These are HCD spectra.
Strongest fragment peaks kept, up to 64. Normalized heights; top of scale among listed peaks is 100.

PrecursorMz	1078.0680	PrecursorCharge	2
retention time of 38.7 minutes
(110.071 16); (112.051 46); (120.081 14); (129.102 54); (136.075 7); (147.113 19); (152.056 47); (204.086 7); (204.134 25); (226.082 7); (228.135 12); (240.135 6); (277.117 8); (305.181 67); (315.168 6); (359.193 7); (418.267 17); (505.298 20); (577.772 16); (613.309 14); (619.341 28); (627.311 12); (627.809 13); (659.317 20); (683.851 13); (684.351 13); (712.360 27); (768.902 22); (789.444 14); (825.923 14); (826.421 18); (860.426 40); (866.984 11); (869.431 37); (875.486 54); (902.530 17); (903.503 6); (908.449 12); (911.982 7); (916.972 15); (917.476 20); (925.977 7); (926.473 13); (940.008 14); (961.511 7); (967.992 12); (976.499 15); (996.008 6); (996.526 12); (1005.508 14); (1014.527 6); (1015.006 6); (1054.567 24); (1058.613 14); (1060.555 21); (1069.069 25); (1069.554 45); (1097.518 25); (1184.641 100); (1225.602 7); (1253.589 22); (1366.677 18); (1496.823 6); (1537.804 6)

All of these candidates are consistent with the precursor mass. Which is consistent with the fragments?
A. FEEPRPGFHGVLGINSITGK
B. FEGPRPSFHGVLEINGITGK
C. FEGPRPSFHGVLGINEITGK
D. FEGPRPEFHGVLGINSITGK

(A)
How many b and y ions match? 26 for A, 11 for B, 11 for C and 24 for D.

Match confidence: 99%
Marked peaks: 110.071 (Imm-H) | 120.081 (Imm-F) | 129.102 (y1-H2O) | 147.113 (y1) | 204.134 (y2) | 228.135 (internal IN) | 277.117 (b2) | 305.181 (y3) | 315.168 (internal INS) | 359.193 (internal SITG) | 418.267 (y4) | 505.298 (y5) | 577.772 (b10 2+) | 619.341 (y6) | 627.311 (b11 2+) | 627.809 (b11 2+ M+1) | 659.317 (b5) | 683.851 (b12 2+) | 684.351 (b12 2+ M+1) | 712.360 (b13 2+) | 768.902 (b14 2+) | 789.444 (y8) | 825.923 (b15 2+) | 826.421 (b15 2+ M+1) | 860.426 (b16-H2O 2+) | 866.984 (y17-NH3 2+) | 869.431 (b16 2+) | 875.486 (y17 2+) | 902.530 (y9) | 916.972 (b17-H2O 2+) | 917.476 (b17-NH3 2+) | 925.977 (b17 2+) | 926.473 (b17 2+ M+1) | 940.008 (y18 2+) | 967.992 (b18-NH3 2+) | 976.499 (b18 2+) | 996.008 (b19-H2O 2+) | 1058.613 (y11) | 1069.069 (precursor-H2O 2+) | 1069.554 (precursor-NH3 2+) | 1097.518 (b9) | 1253.589 (b11) | 1366.677 (b12) | 1496.823 (y15)